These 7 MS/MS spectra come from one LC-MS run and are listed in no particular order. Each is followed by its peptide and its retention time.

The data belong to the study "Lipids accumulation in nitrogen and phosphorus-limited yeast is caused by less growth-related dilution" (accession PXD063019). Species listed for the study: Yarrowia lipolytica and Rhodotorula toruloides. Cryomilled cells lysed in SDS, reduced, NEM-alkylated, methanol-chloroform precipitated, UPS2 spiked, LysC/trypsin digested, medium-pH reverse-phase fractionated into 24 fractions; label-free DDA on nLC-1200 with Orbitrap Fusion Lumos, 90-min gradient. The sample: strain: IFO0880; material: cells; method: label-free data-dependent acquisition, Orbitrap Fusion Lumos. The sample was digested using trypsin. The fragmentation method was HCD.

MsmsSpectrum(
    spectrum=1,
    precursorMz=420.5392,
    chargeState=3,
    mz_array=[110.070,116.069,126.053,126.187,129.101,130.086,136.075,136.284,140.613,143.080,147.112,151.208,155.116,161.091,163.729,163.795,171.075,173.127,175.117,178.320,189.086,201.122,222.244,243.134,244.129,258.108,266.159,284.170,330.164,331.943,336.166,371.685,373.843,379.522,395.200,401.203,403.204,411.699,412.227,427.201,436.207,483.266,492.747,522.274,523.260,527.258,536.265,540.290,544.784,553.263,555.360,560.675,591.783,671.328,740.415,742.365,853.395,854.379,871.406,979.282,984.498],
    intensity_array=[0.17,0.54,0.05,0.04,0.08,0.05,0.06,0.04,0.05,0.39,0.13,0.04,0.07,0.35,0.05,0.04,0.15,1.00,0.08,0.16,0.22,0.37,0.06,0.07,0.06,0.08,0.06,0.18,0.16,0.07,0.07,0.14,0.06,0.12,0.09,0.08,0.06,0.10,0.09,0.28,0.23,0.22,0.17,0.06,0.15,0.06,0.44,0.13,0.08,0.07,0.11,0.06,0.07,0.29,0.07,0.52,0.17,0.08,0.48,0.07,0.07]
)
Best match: STSLEAMQQHK, probability 99%
Peaks accounted for: 173.127 (int. SL-CO), 742.365 (y6), 871.406 (y7), 536.265 (y9^2), 201.122 (int. SL), 161.091 (a2), 671.328 (y5), 427.201 (y7-H2O^2), 436.207 (y7^2), 189.086 (b2), 284.170 (y2), 110.070 (H immonium), 492.747 (y8^2), 853.395 (y7-H2O), 330.164 (int. SLE), 171.075 (b2-H2O), 523.260 (y4-NH3), 371.685 (y6^2), 147.112 (y1), 540.290 (y4), 412.227 (y3), 395.200 (y3-NH3), 258.108 (b3-H2O), 401.203 (int. SLEA), 854.379 (y7-NH3), 129.101 (y1-H2O), 243.134 (int. LE), 984.498 (y8), 336.166 (y5^2), 527.258 (y9-H2O^2), 522.274 (y4-H2O), 266.159 (y2-H2O), 130.086 (y1-NH3)
Eluted at 22.4 min

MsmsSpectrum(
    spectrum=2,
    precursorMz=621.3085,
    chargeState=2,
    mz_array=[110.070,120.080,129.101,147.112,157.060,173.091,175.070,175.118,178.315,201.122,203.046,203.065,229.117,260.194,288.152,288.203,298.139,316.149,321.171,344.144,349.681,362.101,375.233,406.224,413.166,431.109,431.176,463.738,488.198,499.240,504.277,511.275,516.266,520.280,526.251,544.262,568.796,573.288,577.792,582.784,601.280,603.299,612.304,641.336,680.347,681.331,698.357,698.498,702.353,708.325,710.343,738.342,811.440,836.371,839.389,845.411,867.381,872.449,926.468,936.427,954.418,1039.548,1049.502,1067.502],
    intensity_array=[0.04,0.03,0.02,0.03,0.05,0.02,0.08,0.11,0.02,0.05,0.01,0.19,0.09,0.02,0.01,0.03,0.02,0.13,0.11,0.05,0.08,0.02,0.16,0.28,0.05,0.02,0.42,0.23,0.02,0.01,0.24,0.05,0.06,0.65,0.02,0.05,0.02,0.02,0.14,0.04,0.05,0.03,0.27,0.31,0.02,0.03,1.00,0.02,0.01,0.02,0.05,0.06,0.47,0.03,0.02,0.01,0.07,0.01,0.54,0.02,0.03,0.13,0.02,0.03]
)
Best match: SDLDLGHESLR, probability 99%
Peaks accounted for: 698.357 (y6), 520.280 (y9^2), 926.468 (y8), 811.440 (y7), 431.176 (b4), 641.336 (y5), 406.224 (y7^2), 612.304 (prec-H2O^2), 504.277 (y4), 463.738 (y8^2), 203.065 (b2), 375.233 (y3), 577.792 (y10^2), 1039.548 (y9), 316.149 (b3), 175.118 (y1), 321.171 (y5^2), 229.117 (int. DL), 349.681 (y6^2), 175.070 (a2), 867.381 (b8), 738.342 (b7), 516.266 (a5), 511.275 (y9-H2O^2), 544.262 (b5), 201.122 (int. SL), 601.280 (b6), 413.166 (b4-H2O), 710.343 (a7), 344.144 (int. DLD), 110.070 (H immonium), 1067.502 (b10), 954.418 (b9), 681.331 (y6-NH3), 288.203 (y2), 298.139 (b3-H2O), 680.347 (y6-H2O), 839.389 (a8), 526.251 (b5-H2O), 573.288 (a6), 288.152 (a3)
Eluted at 40.3 min

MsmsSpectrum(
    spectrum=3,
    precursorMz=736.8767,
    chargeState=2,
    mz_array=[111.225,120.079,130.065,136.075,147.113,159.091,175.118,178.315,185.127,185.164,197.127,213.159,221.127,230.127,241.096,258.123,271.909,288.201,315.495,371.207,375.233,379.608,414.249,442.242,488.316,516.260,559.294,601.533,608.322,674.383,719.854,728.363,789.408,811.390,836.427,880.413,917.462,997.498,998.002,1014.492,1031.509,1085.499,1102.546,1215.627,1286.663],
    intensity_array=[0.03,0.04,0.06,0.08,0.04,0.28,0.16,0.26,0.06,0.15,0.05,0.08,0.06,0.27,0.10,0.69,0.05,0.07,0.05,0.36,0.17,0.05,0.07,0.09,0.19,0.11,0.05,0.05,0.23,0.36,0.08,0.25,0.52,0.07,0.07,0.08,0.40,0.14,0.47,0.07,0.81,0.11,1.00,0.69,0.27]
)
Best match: WALANQDGELSIR, probability 99%
Peaks accounted for: 1102.546 (y10), 1031.509 (y9), 258.123 (b2), 1215.627 (y11), 789.408 (y7), 917.462 (y8), 674.383 (y6), 371.207 (b3), 159.091 (W immonium), 230.127 (a2), 1286.663 (y12), 728.363 (prec-NH3^2), 608.322 (y11^2), 488.316 (y4), 375.233 (y3), 175.118 (y1), 516.260 (y9^2), 442.242 (b4), 1014.492 (y9-NH3), 288.201 (y2), 414.249 (a4), 185.127 (int. AL)
Eluted at 63.3 min

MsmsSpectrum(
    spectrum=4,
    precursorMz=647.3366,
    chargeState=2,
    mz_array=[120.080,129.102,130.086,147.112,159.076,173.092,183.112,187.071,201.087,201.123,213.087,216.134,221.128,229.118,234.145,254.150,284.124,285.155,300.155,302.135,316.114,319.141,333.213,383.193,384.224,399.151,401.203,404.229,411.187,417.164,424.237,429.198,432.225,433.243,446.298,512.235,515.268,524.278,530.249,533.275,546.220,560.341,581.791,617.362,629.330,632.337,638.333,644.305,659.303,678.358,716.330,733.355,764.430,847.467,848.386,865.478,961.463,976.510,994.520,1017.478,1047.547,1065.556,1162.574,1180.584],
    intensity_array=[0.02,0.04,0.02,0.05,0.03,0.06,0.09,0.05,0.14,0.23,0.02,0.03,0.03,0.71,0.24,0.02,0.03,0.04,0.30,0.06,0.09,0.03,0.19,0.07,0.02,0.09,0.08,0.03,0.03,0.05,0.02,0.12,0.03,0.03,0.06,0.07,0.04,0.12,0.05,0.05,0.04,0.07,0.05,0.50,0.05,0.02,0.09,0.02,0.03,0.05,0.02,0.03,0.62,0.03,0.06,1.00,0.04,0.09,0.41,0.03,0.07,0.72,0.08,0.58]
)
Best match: IDAETFGNIVSK, probability 99%
Peaks accounted for: 865.478 (y8), 1065.556 (y10), 229.118 (b2), 764.430 (y7), 1180.584 (y11), 617.362 (y6), 994.520 (y9), 300.155 (b3), 234.145 (y2), 201.123 (a2), 333.213 (y3), 201.087 (int. AE), 524.278 (y10-H2O^2), 429.198 (b4), 638.333 (prec-H2O^2), 316.114 (int. DAE), 976.510 (y9-H2O), 1162.574 (y11-H2O), 401.203 (a4), 560.341 (y5), 512.235 (b5-H2O), 1047.547 (y10-H2O), 173.092 (int. AE-CO), 848.386 (b8), 446.298 (y4), 302.135 (int. AET), 417.164 (int. DAET), 581.791 (y11-H2O^2), 147.112 (y1), 530.249 (b5), 187.071 (int. DA), 961.463 (b9), 129.102 (y1-H2O), 285.155 (int. GNI), 847.467 (y8-H2O), 216.134 (y2-H2O), 433.243 (y8^2), 159.076 (int. DA-CO), 284.124 (int. AET-H2O), 411.187 (b4-H2O), 432.225 (int. FGNI), 659.303 (b6-H2O), 319.141 (int. FGN), 130.086 (y1-NH3), 424.237 (y8-H2O^2), 384.224 (int. GNIV), 120.080 (F immonium), 716.330 (b7-H2O)
Eluted at 59.5 min

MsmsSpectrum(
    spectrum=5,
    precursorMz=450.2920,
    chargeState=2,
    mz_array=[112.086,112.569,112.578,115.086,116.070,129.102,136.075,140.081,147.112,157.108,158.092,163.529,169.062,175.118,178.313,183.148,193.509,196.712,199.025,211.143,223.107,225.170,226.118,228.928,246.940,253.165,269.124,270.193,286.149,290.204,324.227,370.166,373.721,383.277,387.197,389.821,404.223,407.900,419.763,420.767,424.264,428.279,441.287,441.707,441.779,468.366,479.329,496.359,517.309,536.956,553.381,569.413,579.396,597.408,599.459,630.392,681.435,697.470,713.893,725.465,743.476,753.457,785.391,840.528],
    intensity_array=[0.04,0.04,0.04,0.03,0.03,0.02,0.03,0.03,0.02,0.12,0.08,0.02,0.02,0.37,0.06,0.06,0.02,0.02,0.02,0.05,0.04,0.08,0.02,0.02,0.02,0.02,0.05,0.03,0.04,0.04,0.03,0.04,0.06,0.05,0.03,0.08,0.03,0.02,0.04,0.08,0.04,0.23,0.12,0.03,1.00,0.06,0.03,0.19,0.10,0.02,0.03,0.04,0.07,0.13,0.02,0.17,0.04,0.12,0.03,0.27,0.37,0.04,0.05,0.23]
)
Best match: RLLLTQR, probability 98%
Peaks accounted for: 441.779 (prec-NH3^2), 743.476 (y6), 175.118 (y1), 725.465 (b6), 496.359 (b4), 630.392 (y5), 597.408 (b5), 441.287 (prec-H2O^2), 157.108 (y1-H2O), 697.470 (a6), 517.309 (y4), 158.092 (y1-NH3), 579.396 (b5-H2O), 468.366 (a4), 383.277 (b3), 286.149 (y2-NH3), 569.413 (a5), 112.086 (R-NH3 immonium), 290.204 (b5-H2O^2), 387.197 (y3-NH3), 404.223 (y3), 479.329 (b4-NH3), 270.193 (b2), 253.165 (b2-NH3)
Eluted at 29.0 min

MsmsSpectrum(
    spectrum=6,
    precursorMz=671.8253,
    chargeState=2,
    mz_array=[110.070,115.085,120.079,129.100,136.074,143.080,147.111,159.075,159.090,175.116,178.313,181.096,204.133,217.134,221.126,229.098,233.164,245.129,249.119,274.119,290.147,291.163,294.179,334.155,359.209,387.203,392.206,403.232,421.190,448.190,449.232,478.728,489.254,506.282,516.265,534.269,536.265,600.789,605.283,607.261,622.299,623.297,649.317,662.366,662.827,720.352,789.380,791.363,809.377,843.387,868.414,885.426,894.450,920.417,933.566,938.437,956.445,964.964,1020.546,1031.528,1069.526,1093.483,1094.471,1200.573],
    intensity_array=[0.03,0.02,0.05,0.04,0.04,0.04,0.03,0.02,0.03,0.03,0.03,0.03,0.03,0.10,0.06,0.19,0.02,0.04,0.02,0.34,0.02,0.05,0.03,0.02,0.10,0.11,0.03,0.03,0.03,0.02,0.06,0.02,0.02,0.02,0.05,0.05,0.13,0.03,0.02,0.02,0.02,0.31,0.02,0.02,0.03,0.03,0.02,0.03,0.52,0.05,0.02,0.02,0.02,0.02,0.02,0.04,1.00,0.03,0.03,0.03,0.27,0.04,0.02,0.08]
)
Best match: AAMIFWSSGTSGK, probability 99%
Peaks accounted for: 956.445 (y9), 809.377 (y8), 274.119 (b3), 623.297 (y7), 1069.526 (y10), 536.265 (y6), 387.203 (b4), 359.209 (a4), 217.134 (int. MI-CO), 1200.573 (y11), 449.232 (y5), 120.079 (F immonium), 291.163 (y3), 516.265 (b5-H2O), 534.269 (b5), 129.100 (y1-H2O), 938.437 (y9-H2O), 143.080 (b2), 245.129 (int. MI), 791.363 (y8-H2O), 147.111 (y1), 159.090 (W immonium), 662.827 (prec-H2O^2), 720.352 (b6), 204.133 (y2), 600.789 (y11^2), 159.075 (int. GT), 478.728 (y9^2), 115.085 (a2), 789.380 (b7-H2O), 605.283 (y7-H2O), 334.155 (int. FW)
Eluted at 63.7 min

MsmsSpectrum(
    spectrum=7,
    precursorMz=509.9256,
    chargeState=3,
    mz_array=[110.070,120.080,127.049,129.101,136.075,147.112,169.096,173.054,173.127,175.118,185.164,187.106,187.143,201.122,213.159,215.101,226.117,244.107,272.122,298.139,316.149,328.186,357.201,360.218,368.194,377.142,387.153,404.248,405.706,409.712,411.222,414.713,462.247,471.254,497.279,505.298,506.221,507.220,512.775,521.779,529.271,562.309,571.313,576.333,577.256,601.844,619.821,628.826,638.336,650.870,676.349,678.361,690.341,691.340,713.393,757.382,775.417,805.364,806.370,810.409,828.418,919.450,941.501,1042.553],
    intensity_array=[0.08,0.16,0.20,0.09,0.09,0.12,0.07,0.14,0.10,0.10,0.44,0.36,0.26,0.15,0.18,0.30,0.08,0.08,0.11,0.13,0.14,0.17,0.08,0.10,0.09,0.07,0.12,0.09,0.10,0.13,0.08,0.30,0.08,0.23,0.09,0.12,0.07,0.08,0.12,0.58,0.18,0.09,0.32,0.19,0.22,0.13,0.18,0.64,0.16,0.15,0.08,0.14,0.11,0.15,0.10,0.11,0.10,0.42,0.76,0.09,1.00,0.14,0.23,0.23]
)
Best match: GDVDVTIDHATGSIK, probability 99%
Peaks accounted for: 828.418 (y8), 628.826 (y12^2), 521.779 (y10^2), 187.106 (int. DV-CO), 571.313 (y11^2), 215.101 (int. DV), 414.713 (y8^2), 471.254 (y9^2), 1042.553 (y10), 941.501 (y9), 576.333 (y6), 619.821 (y12-H2O^2), 691.340 (b14^2), 201.122 (int. VT), 173.054 (b2), 316.149 (int. DVT), 678.361 (y13^2), 298.139 (int. DVT-H2O), 387.153 (b4), 147.112 (y1), 512.775 (y10-H2O^2), 505.298 (y5), 272.122 (b3), 405.706 (y8-H2O^2), 713.393 (y7), 173.127 (int. VT-CO), 562.309 (y11-H2O^2), 404.248 (y4), 129.101 (y1-H2O), 810.409 (y8-H2O), 110.070 (H immonium), 462.247 (y9-H2O^2), 357.201 (y7^2)
Eluted at 40.4 min